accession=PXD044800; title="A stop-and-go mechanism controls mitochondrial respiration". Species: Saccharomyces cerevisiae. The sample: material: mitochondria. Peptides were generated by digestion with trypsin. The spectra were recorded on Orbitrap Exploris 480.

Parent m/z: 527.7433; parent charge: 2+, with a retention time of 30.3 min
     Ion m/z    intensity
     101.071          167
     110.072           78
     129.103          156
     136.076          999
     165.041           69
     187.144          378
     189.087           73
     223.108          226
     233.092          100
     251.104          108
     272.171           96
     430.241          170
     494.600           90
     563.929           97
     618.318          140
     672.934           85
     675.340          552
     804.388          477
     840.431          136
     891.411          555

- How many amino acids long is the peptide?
  10 residues.

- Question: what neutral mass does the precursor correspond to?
  (m/z − 1.00728) × 2 = 1053.472 Da.

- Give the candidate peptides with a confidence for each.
  #1 YSEGSTGTPR, probability 99%

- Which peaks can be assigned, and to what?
  136.08 → imm Y
891.41 → y9
675.34 → y7
804.39 → y8
223.11 → a2
430.24 → y4
618.32 → y6
251.10 → b2
233.09 → b2-H2O
272.17 → y2
189.09 → int(ST)

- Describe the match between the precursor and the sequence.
  We calculate m/z 527.7436, so the error is -0.6 ppm.